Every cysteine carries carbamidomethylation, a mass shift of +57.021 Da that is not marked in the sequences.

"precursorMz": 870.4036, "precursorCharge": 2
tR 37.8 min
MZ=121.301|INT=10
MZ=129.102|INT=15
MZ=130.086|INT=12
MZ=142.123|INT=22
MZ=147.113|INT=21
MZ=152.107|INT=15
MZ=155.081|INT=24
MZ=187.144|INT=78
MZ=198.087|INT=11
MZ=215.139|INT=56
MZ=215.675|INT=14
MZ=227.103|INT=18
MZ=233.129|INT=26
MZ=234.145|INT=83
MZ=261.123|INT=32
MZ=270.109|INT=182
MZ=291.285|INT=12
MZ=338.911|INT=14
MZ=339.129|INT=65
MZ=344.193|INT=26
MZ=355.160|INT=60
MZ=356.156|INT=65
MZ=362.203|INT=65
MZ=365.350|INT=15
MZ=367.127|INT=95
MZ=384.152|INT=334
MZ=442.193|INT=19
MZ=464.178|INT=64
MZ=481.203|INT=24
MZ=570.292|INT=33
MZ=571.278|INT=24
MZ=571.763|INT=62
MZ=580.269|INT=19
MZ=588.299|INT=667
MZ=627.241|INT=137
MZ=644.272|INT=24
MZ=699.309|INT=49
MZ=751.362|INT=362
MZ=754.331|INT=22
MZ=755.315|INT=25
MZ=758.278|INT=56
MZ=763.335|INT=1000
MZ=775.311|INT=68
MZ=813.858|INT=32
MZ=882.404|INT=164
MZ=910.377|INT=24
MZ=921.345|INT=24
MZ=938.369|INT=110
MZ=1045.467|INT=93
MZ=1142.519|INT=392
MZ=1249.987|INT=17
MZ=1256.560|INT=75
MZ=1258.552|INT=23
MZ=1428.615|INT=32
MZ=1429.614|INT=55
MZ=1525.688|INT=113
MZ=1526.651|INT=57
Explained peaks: 129.102 = y1-H2O, 130.086 = y1-NH3, 147.113 = y1, 155.081 = internal PG, 187.144 = a2, 215.139 = b2, 227.103 = internal PE, 233.129 = internal PY-CO, 234.145 = y2, 261.123 = internal PY, 270.109 = internal PGD, 344.193 = y3-H2O, 355.160 = internal PEQ, 362.203 = y3, 384.152 = internal PGDN, 442.193 = internal PEQS, 481.203 = internal PGDNP, 570.292 = y5-H2O, 571.278 = y5-NH3, 571.763 = y9++, 580.269 = b6-H2O, 588.299 = y5, 644.272 = internal PGDNPY, 751.362 = y6, 754.331 = y13-H2O++, 763.335 = y13++, 813.858 = y14++, 882.404 = y7, 1045.467 = y8, 1142.519 = y9, 1256.560 = y10, 1428.615 = y12, 1429.614 = y12 M+1
Suggested sequence: LTPGDNPYMYPEQSK, probability 99%
Formula: C77H114N18O26S
Precursor mass error: +3.1 ppm
Explained intensity: 79%
Species: Homo sapiens
Observed mass: 1738.793 Da

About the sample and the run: Species sampled: Homo sapiens. Digestion: trypsin. The data were collected using HCD fragmentation.